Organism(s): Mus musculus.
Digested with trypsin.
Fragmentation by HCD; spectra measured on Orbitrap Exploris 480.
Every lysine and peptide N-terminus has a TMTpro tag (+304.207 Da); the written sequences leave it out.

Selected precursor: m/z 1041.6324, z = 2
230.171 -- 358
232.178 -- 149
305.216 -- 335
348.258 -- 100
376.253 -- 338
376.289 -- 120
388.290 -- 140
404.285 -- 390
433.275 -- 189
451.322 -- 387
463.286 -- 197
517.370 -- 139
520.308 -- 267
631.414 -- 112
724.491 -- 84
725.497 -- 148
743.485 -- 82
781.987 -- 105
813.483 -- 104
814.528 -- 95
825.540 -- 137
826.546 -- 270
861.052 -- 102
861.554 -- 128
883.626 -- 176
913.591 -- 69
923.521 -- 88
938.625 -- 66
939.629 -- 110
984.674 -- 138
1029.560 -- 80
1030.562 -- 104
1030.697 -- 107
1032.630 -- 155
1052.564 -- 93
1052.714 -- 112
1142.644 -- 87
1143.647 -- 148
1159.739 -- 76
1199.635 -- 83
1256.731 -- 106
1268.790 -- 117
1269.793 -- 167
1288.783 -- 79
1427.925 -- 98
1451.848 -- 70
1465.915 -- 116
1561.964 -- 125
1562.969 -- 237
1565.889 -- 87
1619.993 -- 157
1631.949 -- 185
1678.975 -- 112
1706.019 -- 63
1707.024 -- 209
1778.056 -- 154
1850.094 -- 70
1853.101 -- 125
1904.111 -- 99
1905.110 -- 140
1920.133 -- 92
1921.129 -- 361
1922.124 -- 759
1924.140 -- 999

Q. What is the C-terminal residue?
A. K = lysine.

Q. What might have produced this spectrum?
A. VINYEEFKK 99%

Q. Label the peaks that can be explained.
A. 451.32 is y1, 883.63 is y2, 1030.70 is y3, 1159.74 is y4, 1288.78 is y5, 1451.85 is y6, 1565.89 is y7, 1678.98 is y8, 404.29 is b1, 517.37 is b2, 631.41 is b3, 923.52 is b5, 1052.56 is b6, 1199.64 is b7, 1631.95 is b8, 376.29 is a1, 1032.63 is precursor-H2O²⁺, 305.22 is whole tag

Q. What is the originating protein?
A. Tubulin polymerization-promoting protein family member 3 (Tppp3, Q9CRB6), residues 69 to 77.

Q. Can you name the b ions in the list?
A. b1, b2, b3, b5, b6, b7 and b8.

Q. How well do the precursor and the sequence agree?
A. Error +7.7 ppm vs. calculated m/z 1041.6244.